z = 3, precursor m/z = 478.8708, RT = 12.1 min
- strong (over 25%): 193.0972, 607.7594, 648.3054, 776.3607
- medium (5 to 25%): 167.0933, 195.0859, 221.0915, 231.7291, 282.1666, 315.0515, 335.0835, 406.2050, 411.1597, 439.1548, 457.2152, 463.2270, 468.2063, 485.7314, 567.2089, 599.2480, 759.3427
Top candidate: GYDEGHQGQGGSSR
How sure: 99%
Mods: none
Formula: C56H83N21O24
Monoisotopic mass: 1433.5920 Da
Error: -1.0 ppm
From protein: Hyaluronan/mRNA-binding protein domain-containing protein (RvY_11063-1, A0A1D1VHB1)
Position in protein: 554-567
Measured neutral mass: 1433.591 Da
Fragment matches:
ion	m/z
internal GH-CO	167.0933
a2	193.0972
internal GH	195.0859
b2	221.0915
y4	406.2050
internal DEGH	439.1548
y9²⁺	457.2152
y5	463.2270
y10²⁺	485.7314
y12-NH3²⁺	599.2480
y12²⁺	607.7594
y7	648.3054
y8-NH3	759.3427
y8	776.3607

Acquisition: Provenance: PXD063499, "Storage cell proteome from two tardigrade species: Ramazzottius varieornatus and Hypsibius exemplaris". The study's record names Ramazzottius varieornatus and Hypsibius exemplaris. Sample details: material: storage cells; treatment: starved 48 h. Enzymatic digestion was performed using trypsin. Fragmentation: HCD; instrument: Orbitrap Exploris 480.